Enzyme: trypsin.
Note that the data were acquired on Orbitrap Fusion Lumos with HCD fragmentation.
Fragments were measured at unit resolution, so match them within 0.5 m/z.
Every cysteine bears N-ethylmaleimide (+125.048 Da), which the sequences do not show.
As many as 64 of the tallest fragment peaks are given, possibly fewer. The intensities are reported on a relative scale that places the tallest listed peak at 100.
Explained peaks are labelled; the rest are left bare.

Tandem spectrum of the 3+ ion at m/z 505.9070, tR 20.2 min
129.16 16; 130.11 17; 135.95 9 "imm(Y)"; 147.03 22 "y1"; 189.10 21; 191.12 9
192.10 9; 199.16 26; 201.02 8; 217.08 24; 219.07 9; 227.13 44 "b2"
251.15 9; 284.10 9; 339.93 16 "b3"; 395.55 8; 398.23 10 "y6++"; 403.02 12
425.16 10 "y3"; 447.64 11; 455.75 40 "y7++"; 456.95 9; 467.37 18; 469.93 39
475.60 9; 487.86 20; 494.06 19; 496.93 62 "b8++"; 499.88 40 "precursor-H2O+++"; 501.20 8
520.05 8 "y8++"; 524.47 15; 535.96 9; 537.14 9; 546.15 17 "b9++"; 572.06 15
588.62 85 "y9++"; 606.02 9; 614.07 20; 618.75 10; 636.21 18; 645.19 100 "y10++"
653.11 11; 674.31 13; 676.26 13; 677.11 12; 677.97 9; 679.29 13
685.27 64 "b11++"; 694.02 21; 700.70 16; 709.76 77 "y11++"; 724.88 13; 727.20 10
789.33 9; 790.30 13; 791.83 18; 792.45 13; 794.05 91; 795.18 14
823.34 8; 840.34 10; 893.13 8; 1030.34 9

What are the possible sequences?
PEIHEDRDVYDK
Estimated confidence: 99%
Also possible: none